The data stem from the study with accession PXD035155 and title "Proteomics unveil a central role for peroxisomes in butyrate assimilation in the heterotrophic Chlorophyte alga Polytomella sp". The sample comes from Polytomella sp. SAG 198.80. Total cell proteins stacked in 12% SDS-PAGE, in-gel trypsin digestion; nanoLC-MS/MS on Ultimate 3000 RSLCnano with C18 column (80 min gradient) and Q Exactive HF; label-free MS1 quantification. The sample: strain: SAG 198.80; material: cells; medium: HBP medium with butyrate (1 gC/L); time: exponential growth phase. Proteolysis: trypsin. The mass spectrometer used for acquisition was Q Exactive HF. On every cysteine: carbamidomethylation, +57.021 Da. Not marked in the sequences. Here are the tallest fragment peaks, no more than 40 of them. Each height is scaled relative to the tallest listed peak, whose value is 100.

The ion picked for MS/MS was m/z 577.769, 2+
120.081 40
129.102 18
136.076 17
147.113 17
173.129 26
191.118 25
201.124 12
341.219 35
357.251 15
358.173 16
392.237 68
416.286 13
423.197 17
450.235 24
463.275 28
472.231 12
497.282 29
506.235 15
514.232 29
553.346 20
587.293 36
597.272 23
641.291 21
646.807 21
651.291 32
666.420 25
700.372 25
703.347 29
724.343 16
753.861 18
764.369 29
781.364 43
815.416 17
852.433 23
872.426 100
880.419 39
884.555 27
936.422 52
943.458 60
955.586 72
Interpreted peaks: y1 +K = 147.113, y4 +M[Oxidation]YG = 514.232, y5 +H = 651.291, y6 +L = 764.369, y8 +GD = 936.422, y1-H2O = 129.102, y4-CH4SO = 450.235, y5-CH4SO = 587.293, y6-CH4SO = 700.372, y8-CH4SO = 872.426, y9-CH4SO = 943.458, b7-CH4SO = 724.343, a2 = 191.118, GDLH internal = 423.197, imm F = 120.081, imm Y = 136.076
Sequence: FAGDLHM[Oxidation]YGK (prob. 0.99)
Modified residues: oxidation on M7 | Molecular formula: C52H75N13O15S | Bonds covered: 5 of 9 | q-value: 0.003 | Source protein: methylmalonate-semialdehyde dehydrogenase (CoA acylating) (PPAR00522_LOCUS416, A0A7S0UIT6) | Measured neutral mass: 1153.523 Da | Peptide ends: one end was not made by the enzyme | Order taken from the database: F1-A2, G3-D4, M7-G9